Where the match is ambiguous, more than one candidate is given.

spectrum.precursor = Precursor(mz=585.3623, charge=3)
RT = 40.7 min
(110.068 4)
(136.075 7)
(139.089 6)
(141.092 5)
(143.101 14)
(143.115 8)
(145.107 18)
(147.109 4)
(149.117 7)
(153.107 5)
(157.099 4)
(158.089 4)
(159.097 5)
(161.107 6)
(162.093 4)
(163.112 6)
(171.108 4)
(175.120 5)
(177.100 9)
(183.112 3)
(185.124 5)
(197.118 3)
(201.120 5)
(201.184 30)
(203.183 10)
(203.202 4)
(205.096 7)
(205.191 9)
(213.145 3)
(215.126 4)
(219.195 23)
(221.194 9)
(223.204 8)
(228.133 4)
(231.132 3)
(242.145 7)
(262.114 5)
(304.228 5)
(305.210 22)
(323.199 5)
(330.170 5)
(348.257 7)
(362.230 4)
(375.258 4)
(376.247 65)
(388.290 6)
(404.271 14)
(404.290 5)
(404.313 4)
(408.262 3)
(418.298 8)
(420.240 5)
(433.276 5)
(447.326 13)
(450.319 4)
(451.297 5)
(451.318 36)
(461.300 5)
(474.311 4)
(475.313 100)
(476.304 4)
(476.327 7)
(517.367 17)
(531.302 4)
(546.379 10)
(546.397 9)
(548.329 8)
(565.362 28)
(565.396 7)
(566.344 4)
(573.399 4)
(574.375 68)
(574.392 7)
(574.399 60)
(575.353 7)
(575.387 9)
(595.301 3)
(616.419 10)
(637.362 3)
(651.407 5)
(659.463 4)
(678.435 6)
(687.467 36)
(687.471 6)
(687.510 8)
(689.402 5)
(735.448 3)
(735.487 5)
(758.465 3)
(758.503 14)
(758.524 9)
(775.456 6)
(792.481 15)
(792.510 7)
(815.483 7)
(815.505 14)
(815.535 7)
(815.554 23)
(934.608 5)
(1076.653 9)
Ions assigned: 228.133 -> internal GGL; 305.210 -> intact tag; 348.257 -> a_1; 376.247 -> b_1; 447.326 -> a_2; 451.318 -> y_1; 475.313 -> b_2; 546.397 -> a_3; 548.329 -> y_2-NH3; 565.362 -> y_2; 574.392 -> b_3; 678.435 -> y_3; 687.471 -> b_4; 758.503 -> b_5; 775.456 -> y_5-NH3; 792.481 -> y_5; 815.535 -> b_6; 1076.653 -> b_9
First choice: (itraq8)-AVVLAGFGGLNK(itraq8) (confidence 99%)
PTMs: an iTRAQ 8-plex tag on the N-terminus and an iTRAQ 8-plex tag on K12
Share of listed intensity explained: 34%
Protein match: Enoyl reductase (ER) domain-containing protein (VAT1L, A0ABI7WPC2)
Residues: 44-55
Protein's organism: Felis catus
Measured neutral mass: 1753.065 Da

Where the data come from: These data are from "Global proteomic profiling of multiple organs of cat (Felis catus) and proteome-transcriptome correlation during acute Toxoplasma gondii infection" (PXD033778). Sample origin: Felis catus. Conditions of this sample: time: 7 days post-infection. The protease here was trypsin. Instrument of acquisition: TripleTOF 5600.